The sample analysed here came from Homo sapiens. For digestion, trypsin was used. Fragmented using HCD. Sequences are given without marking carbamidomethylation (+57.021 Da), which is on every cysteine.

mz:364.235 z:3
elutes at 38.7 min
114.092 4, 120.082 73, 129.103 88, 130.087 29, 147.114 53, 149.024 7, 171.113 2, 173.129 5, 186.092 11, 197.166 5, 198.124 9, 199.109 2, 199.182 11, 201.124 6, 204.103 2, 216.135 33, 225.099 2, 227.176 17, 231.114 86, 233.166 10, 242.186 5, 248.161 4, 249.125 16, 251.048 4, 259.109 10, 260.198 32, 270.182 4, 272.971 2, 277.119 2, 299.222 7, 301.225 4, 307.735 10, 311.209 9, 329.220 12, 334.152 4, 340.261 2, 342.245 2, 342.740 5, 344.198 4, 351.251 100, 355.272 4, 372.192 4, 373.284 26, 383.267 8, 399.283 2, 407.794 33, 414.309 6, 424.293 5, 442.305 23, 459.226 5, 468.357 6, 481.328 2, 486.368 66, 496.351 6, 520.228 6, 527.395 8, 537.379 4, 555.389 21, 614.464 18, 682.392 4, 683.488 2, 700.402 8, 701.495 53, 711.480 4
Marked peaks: 120.082 imm(F); 129.103 y1-H2O; 130.087 y1-NH3; 147.114 y1; 173.129 IS-CO internal; 198.124 SK-H2O internal; 199.182 LL-CO internal; 201.124 IS internal; 216.135 SK internal; 227.176 LL internal; 242.186 y2-H2O; 249.125 a2; 259.109 b2-H2O; 260.198 y2; 277.119 b2; 299.222 y5-NH3^2; 307.735 y5^2; 311.209 ISK-H2O internal; 329.220 ISK internal; 340.261 LLI internal; 342.245 y6-H2O^2; 342.740 y6-NH3^2; 351.251 y6^2; 355.272 y3-H2O; 372.192 b3-H2O; 373.284 y3; 399.283 y7-NH3^2; 407.794 y7^2; 442.305 ISKL internal; 459.226 b4-H2O; 468.357 y4-H2O; 481.328 y8^2; 486.368 y4; 614.464 y5; 683.488 y6-H2O; 700.402 b6-H2O; 701.495 y6
Likeliest peptide: EFISKLLIK, probability 99%
Modifications: none | Chemical formula: C53H91N11O13 | Theoretical neutral mass: 1089.6798 Da | Bond coverage: 8 of 8 | Species: Homo sapiens | Observed mass: 1089.683 Da | Stretches of unproven order: none